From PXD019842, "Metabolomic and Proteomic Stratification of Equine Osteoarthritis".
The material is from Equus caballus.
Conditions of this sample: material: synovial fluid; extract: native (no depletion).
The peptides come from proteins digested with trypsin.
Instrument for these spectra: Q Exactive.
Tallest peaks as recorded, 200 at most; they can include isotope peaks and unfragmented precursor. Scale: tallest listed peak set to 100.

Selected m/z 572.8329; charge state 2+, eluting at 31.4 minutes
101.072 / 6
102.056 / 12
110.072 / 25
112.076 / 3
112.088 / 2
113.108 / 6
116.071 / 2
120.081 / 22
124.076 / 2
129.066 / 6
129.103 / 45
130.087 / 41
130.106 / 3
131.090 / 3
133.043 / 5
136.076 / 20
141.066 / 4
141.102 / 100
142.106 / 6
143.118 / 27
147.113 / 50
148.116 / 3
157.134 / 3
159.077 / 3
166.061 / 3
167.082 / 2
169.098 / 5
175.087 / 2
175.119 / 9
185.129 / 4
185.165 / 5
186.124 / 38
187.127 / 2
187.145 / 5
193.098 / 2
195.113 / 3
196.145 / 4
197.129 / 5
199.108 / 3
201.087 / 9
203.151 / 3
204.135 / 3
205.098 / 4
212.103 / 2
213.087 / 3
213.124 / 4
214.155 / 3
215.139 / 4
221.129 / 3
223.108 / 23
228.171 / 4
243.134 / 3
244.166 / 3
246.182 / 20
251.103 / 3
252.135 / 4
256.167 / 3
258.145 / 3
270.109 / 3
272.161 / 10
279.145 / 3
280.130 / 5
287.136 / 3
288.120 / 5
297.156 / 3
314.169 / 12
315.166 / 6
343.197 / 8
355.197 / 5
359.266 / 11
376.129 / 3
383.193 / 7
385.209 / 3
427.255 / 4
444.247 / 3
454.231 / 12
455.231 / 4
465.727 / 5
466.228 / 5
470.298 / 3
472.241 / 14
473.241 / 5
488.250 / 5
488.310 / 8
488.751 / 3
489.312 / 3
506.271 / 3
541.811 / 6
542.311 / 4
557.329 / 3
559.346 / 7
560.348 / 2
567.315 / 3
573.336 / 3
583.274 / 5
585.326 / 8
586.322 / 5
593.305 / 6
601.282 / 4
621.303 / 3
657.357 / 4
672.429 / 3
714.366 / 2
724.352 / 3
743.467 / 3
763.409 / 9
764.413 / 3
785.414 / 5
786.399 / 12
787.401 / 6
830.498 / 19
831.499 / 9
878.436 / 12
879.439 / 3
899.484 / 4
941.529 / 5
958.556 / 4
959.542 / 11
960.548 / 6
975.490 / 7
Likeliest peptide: K(cm)QSALAELVK
How sure: more likely than not, 75%
Marked peaks:
147.113: y1
129.103: y1-H2O
130.087: y1-NH3
246.182: y2
830.498: y8
102.056: immonium E
314.169: int. LAE
786.399: b7
359.266: y3
272.161: int. SAL
831.499: y8 iso1
488.310: y4
343.197: int. SALA
559.346: y5
101.072: immonium Q
315.166: b2
787.401: b7 iso1
941.529: y9-NH3
586.322: b5
228.171: y2-H2O
657.357: b6
958.556: y9
899.484: b8
427.255: int. LAEL
743.467: y7
297.156: b2-H2O
489.312: y4 iso1
148.116: y1 iso1
256.167: int. ALA
672.429: y6
130.106: y1-H2O iso1
385.209: int. ALAE
287.136: int. QSA
470.298: y4-H2O
131.090: y1-NH3 iso1
560.348: y5 iso1